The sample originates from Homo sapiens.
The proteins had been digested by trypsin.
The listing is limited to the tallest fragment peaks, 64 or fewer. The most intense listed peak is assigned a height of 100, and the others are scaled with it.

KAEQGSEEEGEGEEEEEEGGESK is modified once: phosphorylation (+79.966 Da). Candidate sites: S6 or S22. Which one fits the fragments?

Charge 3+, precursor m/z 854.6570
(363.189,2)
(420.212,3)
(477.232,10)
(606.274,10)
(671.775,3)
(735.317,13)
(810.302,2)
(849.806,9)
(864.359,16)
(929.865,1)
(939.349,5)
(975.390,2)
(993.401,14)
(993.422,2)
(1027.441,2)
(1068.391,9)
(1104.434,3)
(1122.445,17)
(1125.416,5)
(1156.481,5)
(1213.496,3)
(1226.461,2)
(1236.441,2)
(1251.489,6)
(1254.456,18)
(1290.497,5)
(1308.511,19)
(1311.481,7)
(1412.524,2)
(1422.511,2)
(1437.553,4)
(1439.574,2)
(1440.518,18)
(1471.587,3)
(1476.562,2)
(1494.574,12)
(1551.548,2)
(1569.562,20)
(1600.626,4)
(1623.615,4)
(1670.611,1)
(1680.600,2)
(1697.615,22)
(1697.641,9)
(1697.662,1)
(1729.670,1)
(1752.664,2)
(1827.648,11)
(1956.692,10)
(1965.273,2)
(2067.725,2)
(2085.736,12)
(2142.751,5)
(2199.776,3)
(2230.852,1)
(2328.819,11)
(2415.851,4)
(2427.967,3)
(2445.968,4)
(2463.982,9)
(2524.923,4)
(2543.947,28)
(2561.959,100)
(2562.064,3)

Take y12 at 1308.511, b13 at 1440.518 and b14 at 1569.562: this evidence fits S6 and not S22. The answer is S6, corresponding to KAEQGS[Phospho]EEEGEGEEEEEEGGESK.

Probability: 0.99
Identified fragments: 2561.959: parent, 1569.562: b14, 1308.511: y12, 1440.518: b13, 1254.456: b11, 1122.445: y10, 864.359: y8, 993.401: y9, 735.317: y7, 1494.574: y14, 2085.736: b18, 2328.819: b21, 1827.648: b16, 477.232: y5, 1956.692: b17, 606.274: y6, 849.806: b15^2, 1068.391: b9, 1311.481: b12, 1251.489: y11, 1125.416: b10, 1156.481: b11-H3PO4, 1290.497: y12-H2O, 2142.751: b19, 939.349: b8, 2415.851: b22, 1437.553: y13, 1623.615: y15, 1600.626: b15-H3PO4, 2199.776: b20, 1104.434: y10-H2O, 671.775: b13-H3PO4^2, 1471.587: b14-H3PO4, 1213.496: b12-H3PO4, 420.212: y4, 1226.461: a11, 1476.562: y14-H2O, 975.390: y9-H2O, 1412.524: a13, 1422.511: b13-H2O, 363.189: y3, 1027.441: b10-H3PO4, 1551.548: b14-H2O, 2067.725: b18-H2O, 1236.441: b11-H2O, 1680.600: b15-H2O, 810.302: b7, 1752.664: y16, 1729.670: b16-H3PO4, 2230.852: b21-H3PO4, 929.865: b17-H3PO4^2